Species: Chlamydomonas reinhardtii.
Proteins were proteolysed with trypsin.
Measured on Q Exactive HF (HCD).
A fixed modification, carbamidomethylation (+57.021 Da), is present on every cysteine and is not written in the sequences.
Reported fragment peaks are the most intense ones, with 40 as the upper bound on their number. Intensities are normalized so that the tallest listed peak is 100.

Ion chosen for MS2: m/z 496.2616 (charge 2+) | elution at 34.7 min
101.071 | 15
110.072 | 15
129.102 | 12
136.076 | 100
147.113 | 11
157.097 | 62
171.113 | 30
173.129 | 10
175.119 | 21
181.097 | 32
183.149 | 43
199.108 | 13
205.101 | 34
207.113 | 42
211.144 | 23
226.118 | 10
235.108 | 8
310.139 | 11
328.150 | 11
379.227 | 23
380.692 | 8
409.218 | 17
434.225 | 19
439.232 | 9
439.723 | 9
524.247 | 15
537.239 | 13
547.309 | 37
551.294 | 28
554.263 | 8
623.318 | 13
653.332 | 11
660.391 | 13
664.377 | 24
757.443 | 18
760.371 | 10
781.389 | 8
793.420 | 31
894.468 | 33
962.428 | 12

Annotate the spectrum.
y1 +R 175.119
y5 551.294
y6 +L 664.377
y7 +E 793.420
y8 +T 894.468
b2 +PT 199.108
b3 +E 328.150
b2-H2O 181.097
b3-H2O 310.139
a2 171.113

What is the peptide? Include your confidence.
1. PTELGATFR [90%]
Probably co-isolated: TMYQSDHVDFSR, charge 3, m/z 495.89; its peaks: y3 409.218, y4 524.247, y5 623.318, y6 760.371, y8 962.428